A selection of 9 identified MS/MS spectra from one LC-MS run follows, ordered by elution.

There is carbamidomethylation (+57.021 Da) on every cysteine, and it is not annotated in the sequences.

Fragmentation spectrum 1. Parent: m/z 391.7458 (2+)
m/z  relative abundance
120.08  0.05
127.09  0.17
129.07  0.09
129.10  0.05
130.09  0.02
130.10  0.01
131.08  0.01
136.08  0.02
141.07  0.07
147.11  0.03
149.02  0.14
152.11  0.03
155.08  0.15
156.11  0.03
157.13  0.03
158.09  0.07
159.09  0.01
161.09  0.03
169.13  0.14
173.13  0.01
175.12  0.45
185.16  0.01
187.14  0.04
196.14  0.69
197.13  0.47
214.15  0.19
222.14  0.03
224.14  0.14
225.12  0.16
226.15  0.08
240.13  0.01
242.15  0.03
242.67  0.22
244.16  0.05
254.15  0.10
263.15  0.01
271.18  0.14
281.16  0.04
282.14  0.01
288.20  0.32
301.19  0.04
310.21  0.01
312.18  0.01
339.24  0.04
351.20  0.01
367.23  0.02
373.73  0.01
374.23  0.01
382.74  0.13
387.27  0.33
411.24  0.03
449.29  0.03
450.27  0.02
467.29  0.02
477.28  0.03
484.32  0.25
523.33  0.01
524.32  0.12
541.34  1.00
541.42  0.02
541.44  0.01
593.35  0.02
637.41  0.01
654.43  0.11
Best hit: QLGPVLR (prob. 0.99)
Error: -5.1 ppm; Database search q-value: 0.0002; Source protein: Putative helicase MOV-10 (Mov10, P23249)
Assignments:
127.09 int. GP-28
155.08 int. GP
158.09 y1-17
169.13 int. PV-28
175.12 y1
197.13 int. PV
214.15 a2
224.14 b2-18
225.12 b2-17
242.15 b2
242.67 y4^2
254.15 int. GPV
271.18 y5^2
281.16 b3-18
282.14 b3-17
288.20 y2
310.21 int. PVL
367.23 int. LGPV
382.74 precursor-18^2
387.27 y3
467.29 y4-17
477.28 b5-18
484.32 y4
524.32 y5-17
541.34 y5
654.43 y6

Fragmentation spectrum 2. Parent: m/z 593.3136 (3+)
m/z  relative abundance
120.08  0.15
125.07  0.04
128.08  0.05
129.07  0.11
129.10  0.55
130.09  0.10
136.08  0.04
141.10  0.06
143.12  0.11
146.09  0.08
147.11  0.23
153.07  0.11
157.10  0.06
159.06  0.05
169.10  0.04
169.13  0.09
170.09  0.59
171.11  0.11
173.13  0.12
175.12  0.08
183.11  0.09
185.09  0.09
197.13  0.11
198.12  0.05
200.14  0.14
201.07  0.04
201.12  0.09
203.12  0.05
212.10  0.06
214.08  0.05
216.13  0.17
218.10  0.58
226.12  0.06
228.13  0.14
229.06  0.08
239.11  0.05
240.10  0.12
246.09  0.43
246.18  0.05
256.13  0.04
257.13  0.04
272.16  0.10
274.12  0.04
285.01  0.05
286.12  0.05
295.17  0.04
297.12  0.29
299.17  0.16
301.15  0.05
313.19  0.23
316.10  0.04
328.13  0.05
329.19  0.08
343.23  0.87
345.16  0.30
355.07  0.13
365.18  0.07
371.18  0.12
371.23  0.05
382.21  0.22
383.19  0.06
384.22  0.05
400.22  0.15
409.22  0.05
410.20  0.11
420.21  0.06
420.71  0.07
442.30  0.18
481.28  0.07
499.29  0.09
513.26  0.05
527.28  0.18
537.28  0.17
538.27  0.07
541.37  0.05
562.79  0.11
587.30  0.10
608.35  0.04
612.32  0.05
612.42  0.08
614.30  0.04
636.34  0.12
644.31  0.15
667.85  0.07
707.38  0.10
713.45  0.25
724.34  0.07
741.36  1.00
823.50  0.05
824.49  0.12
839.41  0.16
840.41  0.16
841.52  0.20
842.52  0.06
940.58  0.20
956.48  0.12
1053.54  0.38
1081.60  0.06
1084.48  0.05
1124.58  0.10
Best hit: QQGLQVAPSKPGPWRE (prob. 0.99)
Error: -4.6 ppm; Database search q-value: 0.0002; Source protein: ATP-dependent DNA helicase DDX31 (Ddx31, Q6NZQ2)
Assignments:
239.11 b2-18
240.10 b2-17
256.13 int. APS
257.13 b2
295.17 int. PSK-18
297.12 b3-17
299.17 int. QGL
313.19 int. PSK
371.18 y6^2
384.22 int. APSK
409.22 b4-18
410.20 b4-17
527.28 y9^2
537.28 b5-18
538.27 b5-17
562.79 y10^2
587.30 y4
612.32 y11^2
636.34 b6-18
644.31 y5
667.85 y12-17^2
707.38 b7-18
724.34 y6-17
741.36 y6
956.48 y8
1053.54 y9
1124.58 y10
Probable co-eluting peptide: NMVQTAVVPVK (2+, m/z 593.33): y1 147.11, b2 246.09, y2 246.18, y3 343.23, b3 345.16, y4 442.30, y5 541.37, y7 713.45, y9 940.58

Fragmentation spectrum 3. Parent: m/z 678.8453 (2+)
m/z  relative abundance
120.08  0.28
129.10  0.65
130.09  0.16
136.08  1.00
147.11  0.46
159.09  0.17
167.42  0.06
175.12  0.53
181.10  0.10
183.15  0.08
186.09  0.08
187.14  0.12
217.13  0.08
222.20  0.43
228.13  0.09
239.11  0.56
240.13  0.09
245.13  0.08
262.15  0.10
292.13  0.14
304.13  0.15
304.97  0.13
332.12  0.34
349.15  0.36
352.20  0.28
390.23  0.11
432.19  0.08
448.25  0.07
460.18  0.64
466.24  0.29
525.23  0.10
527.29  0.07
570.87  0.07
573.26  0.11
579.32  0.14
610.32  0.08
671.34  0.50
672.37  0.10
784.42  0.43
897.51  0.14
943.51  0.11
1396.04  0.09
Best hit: (pyro)-QGYQLIGSHSGVK (prob. 0.99)
Error: -5.4 ppm; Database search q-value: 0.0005; Source protein: S-adenosyl-L-methionine-dependent tRNA 4-demethylwyosine synthase TYW1 (Tyw1, Q8BJM7)
Assignments:
129.10 y1-18
130.09 y1-17
136.08 imm(Y)
147.11 y1
292.13 int. YQ
304.13 a3
332.12 b3
349.15 int. GYQ
390.23 y4
432.19 a4
460.18 b4
527.29 y5
573.26 b5
671.34 y7
784.42 y8
897.51 y9

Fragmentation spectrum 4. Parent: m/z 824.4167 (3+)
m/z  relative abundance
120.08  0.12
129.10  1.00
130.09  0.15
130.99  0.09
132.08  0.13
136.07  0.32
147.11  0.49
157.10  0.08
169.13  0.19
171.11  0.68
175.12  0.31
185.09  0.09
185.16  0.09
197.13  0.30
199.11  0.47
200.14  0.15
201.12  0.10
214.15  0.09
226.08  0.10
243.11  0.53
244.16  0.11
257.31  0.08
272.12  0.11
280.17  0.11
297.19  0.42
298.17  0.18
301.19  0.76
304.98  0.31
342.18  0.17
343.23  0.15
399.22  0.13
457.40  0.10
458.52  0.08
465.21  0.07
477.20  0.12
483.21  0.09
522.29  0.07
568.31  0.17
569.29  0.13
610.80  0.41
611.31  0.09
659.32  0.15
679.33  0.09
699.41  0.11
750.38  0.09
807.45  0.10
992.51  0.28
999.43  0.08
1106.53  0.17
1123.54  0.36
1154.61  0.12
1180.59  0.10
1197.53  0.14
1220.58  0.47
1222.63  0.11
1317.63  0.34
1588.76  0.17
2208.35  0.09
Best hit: TPVTSTPAKPSSPPPEFSFNTPGK (prob. 0.90)
Error: -3.9 ppm; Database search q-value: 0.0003; Source protein: Zinc transporter 6 (Slc30a6, Q8BJM5)
Assignments:
120.08 imm(F)
129.10 y1-18
130.09 y1-17
147.11 y1
157.10 int. PS-28
169.13 int. PV-28
171.11 a2
185.09 int. PS
197.13 int. PV
199.11 b2
200.14 int. AK
201.12 int. VT
272.12 int. PSS
280.17 b3-18
297.19 int. PAK
298.17 b3
301.19 y3
399.22 b4
568.31 int. PAKPSS
569.29 b6-18
610.80 y11^2
659.32 y12^2
750.38 y7
1106.53 y10-17
1123.54 y10
1154.61 b12
1220.58 y11
1317.63 y12
1588.76 y15

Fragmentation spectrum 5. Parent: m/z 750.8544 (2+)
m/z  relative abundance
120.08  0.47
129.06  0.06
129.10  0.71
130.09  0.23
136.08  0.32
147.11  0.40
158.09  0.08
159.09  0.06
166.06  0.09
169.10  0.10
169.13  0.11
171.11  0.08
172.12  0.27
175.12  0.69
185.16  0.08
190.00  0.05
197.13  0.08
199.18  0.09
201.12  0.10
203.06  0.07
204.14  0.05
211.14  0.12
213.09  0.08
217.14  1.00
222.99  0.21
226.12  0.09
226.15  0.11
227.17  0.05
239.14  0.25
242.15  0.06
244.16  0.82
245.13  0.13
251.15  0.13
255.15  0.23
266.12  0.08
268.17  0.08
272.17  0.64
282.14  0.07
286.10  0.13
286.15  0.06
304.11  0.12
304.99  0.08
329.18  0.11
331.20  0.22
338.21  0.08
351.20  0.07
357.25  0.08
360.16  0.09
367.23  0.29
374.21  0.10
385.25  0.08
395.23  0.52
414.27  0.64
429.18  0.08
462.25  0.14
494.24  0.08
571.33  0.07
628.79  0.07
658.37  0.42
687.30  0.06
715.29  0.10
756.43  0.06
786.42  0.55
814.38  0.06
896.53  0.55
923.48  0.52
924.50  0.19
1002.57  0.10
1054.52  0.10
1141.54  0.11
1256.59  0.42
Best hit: MIDSMHQSWLPR (prob. 0.99)
Error: -4.7 ppm; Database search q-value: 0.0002; Source protein: ATP-dependent RNA helicase DDX51 (Ddx51, Q6P9R1)
Assignments:
158.09 y1-17
159.09 imm(W)
175.12 y1
217.14 a2
245.13 b2
255.15 y2-17
272.17 y2
360.16 b3
385.25 y3
429.18 b4-18
462.25 y7^2
571.33 y4
628.79 y10^2
658.37 y5
687.30 a6
715.29 b6
786.42 y6
923.48 y7
1054.52 y8
1141.54 y9
1256.59 y10

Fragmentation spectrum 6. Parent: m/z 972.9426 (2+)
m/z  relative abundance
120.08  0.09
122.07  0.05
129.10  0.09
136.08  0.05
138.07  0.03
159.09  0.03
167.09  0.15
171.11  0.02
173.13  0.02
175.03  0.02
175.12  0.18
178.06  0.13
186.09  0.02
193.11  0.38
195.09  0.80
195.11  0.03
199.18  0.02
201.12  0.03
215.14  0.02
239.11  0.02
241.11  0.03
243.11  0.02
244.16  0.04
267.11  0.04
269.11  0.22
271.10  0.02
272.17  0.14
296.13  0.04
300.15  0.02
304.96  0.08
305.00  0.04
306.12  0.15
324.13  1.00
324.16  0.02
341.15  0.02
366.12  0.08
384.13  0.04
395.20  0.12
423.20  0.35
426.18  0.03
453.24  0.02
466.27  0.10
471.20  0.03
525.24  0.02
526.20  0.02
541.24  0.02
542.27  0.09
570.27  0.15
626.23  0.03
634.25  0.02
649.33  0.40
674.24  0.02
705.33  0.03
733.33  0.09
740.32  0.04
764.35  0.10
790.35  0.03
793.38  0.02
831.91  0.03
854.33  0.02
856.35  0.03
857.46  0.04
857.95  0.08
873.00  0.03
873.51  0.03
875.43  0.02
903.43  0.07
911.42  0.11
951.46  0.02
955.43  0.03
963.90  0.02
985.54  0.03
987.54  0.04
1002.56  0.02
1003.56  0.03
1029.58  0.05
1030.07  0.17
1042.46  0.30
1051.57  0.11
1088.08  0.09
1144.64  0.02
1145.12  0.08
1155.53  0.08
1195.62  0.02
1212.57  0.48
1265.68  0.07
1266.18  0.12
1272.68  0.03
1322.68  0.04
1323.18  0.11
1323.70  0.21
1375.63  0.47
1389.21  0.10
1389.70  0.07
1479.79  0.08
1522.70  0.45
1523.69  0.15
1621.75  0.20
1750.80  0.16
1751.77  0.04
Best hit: GHEVFYGIMFDAGSTGTR (prob. 0.99)
Error: -6.7 ppm; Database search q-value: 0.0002; Source protein: Ectonucleoside triphosphate diphosphohydrolase 6 (Entpd6, Q3U0P5)
Assignments:
120.08 imm(F)
136.08 imm(Y)
167.09 a2
171.11 int. GI
175.12 y1
195.09 b2
239.11 int. HE-28
267.11 int. HE
296.13 a3
306.12 b3-18
324.13 b3
395.20 a4
423.20 b4
542.27 a5
570.27 b5
649.33 y7
705.33 a6
733.33 b6
764.35 y8
790.35 b7
875.43 a8
903.43 b8
911.42 y9
1042.46 y10
1212.57 y12
1375.63 y13
1522.70 y14
1621.75 y15
1750.80 y16

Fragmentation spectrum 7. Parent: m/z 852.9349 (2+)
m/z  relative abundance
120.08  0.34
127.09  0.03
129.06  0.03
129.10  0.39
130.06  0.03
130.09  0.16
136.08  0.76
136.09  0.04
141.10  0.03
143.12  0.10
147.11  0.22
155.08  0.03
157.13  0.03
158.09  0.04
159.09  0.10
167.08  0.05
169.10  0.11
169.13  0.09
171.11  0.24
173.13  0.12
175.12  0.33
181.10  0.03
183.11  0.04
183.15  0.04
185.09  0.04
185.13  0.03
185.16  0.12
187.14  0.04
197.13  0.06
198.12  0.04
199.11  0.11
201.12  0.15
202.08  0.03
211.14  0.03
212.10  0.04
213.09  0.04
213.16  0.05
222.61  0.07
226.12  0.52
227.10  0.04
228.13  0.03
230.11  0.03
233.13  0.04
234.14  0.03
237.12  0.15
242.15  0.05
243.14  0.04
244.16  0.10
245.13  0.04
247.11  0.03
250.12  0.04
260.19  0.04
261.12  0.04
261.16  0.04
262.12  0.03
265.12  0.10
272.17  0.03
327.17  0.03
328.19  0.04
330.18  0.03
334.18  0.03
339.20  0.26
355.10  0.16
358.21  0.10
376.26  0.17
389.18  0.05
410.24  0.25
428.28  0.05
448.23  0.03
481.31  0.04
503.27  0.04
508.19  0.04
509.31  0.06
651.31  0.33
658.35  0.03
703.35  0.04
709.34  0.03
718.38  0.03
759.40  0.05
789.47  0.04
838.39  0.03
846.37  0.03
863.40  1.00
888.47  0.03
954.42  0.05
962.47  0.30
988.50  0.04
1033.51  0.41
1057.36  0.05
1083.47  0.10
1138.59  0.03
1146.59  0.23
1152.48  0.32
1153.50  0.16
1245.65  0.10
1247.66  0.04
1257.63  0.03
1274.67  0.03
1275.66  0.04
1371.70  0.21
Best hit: GLYPQLAVPDAFNSGR (prob. 0.99)
Error: -4.6 ppm; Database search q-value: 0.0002; Source protein: Probable ATP-dependent RNA helicase DHX34 (Dhx34, Q9DBV3)
Assignments:
120.08 imm(F)
136.08 imm(Y)
143.12 a2
157.13 int. LA-28
158.09 y1-17
169.13 int. VP-28
171.11 b2
175.12 y1
185.09 int. PD-28
185.13 int. LA
197.13 int. VP
198.12 int. PQ-28
202.08 int. NS
213.09 int. PD
226.12 int. PQ
233.13 int. YP-28
242.15 int. QL
261.12 int. YP
262.12 int. FN
334.18 b3
339.20 int. PQL
389.18 int. YPQ
410.24 int. PQLA
509.31 int. PQLAV
651.31 y6
846.37 y8-17
863.40 y8
962.47 y9
1033.51 y10
1146.59 y11
1257.63 y12-17
1371.70 y13

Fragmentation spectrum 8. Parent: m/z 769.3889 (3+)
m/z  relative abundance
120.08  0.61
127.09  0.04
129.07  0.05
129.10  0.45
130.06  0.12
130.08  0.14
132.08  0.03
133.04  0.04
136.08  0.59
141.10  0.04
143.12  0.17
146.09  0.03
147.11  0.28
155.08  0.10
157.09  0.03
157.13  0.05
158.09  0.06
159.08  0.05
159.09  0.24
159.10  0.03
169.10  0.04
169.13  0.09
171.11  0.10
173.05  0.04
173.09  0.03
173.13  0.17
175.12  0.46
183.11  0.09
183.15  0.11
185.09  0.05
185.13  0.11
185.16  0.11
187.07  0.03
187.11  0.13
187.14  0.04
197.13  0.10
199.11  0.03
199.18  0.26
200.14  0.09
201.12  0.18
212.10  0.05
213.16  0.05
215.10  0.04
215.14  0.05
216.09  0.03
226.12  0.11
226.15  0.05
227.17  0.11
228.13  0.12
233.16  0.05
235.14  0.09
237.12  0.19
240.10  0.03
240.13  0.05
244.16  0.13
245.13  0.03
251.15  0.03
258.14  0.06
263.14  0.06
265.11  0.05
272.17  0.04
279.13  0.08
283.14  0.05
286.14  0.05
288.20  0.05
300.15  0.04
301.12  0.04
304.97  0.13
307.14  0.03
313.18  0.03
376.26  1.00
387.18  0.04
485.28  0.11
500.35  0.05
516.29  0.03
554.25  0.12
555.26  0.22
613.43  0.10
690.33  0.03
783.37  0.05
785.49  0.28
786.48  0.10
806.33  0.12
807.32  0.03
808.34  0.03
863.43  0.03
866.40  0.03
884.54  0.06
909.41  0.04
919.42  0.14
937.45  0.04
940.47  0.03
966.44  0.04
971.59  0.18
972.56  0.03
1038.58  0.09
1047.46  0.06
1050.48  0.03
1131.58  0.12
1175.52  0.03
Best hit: TYFAHDALQQCSVGDIVLLR (prob. 0.90)
Error: -3.3 ppm; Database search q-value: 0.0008; Source protein: Small ribosomal subunit protein uS17m (Mrps17, Q9CQE3)
Assignments:
120.08 imm(F)
133.04 imm(C(cam))
136.08 imm(Y)
158.09 y1-17
175.12 y1
237.12 a2
265.11 b2
286.14 int. GDI
288.20 y2
300.15 int. DAL
313.18 int. ALQ
500.35 y4
613.43 y5
785.49 y7
806.33 b7
884.54 y8
919.42 b8
971.59 y9
1047.46 b9
1175.52 b10

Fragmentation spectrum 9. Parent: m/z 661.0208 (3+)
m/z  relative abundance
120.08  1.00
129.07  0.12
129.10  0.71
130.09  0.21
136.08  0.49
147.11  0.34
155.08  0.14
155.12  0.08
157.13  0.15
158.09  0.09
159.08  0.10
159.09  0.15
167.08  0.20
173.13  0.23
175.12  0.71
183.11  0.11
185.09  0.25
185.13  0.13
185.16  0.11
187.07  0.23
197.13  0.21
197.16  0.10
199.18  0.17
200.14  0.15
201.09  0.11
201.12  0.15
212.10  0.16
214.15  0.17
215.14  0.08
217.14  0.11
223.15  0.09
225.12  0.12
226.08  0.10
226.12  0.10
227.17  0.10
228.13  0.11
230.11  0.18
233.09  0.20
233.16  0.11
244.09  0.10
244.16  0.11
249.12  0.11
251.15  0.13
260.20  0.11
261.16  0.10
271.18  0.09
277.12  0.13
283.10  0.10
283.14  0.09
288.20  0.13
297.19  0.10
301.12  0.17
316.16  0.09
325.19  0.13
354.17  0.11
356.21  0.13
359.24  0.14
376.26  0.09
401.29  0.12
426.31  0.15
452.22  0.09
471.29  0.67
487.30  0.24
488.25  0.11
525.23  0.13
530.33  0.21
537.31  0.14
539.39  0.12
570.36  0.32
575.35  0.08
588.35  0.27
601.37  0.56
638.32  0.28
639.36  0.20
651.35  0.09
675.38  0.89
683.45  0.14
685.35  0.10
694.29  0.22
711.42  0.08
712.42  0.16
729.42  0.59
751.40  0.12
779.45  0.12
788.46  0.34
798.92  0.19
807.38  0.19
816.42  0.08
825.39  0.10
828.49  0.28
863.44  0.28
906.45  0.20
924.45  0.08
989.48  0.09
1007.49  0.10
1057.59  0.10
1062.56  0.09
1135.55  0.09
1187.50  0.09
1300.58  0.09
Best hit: EMSNLHLVTQVQAELLR (prob. 0.99)
Error: -2.9 ppm; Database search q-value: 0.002; Source protein: 5-azacytidine-induced protein 2 (Azi2, Q9QYP6)
Assignments:
158.09 y1-17
175.12 y1
233.09 a2
271.18 y2-17
288.20 y2
356.21 y6-18^2
401.29 y3
452.22 int. SNLH
530.33 y4
601.37 y5
694.29 b6-18
711.42 y6-18
729.42 y6
807.38 b7-18
825.39 b7
828.49 y7
906.45 b8-18
924.45 b8
1007.49 b9-18
1057.59 y9
1135.55 b10-18
Probable co-eluting peptide: KLAILAEQYDHSINEMLSTQALR (4+, m/z 661.85): y3 359.24, b4 426.31, y4 487.30, b5 539.39, y6 675.38, y7 788.46

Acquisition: Taxonomy: Mus musculus. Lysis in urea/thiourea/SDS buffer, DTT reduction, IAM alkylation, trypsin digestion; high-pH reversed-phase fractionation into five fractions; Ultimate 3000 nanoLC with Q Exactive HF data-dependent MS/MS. Conditions of this sample: material: male germ cells; fraction: fraction 4. The protease used was trypsin. The instrument in this experiment was Q Exactive HF; ions were fragmented by HCD.